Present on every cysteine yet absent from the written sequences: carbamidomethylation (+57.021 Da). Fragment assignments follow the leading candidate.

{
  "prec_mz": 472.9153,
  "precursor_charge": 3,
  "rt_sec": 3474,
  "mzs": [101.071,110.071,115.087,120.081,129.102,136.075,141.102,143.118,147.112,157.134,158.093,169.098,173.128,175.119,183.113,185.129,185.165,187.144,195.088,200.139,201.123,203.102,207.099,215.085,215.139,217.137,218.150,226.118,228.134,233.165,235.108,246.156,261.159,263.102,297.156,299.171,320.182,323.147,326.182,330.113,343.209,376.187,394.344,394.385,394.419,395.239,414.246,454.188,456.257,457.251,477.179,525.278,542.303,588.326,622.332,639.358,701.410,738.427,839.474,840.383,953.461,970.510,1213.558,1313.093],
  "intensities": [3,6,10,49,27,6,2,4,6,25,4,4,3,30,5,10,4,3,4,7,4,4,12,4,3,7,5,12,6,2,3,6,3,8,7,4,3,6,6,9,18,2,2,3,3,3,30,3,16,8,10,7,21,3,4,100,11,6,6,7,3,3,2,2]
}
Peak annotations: 101.07 = immonium Q, 120.08 = immonium F, 141.10 = int. AP-28, 157.13 = a2, 158.09 = y1-17, 169.10 = int. AP, 173.13 = int. TV-28, 175.12 = y1, 183.11 = int. TV-18, 185.13 = b2, 201.12 = int. TV, 226.12 = int. PQ, 233.17 = int. LF-28, 235.11 = int. FD-28, 246.16 = y2, 261.16 = int. LF, 263.10 = int. FD, 297.16 = int. PQA, 320.18 = y6(2+), 326.18 = y3-17, 343.21 = y3, 376.19 = int. LFD, 414.25 = y4, 525.28 = y5-17, 542.30 = y5, 622.33 = y6-17, 639.36 = y6, 738.43 = y7, 839.47 = y8, 970.51 = y9
First choice: ALFDMTVPQAPAR, probability 99%
Mods: none | Molecular formula: C63H101N17O18S | Theoretical neutral mass: 1415.7231 Da | Backbone bonds with an ion: 10 of 12 | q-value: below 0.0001 | Precursor neutral mass: 1415.724 Da
Apparently also in the isolation window: GHQMPAAFLVVASGLDKHGLDAK [z=5] - 147.11 = y1, 195.09 = b2, 218.15 = y2, 323.15 = b3, 454.19 = b4, 840.38 = b8, 953.46 = b9

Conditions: Sample: Schistosoma mansoni. The sample: material: esophageal fragment; time: adult, 45 days after mouse infection. The peptides come from proteins digested with trypsin.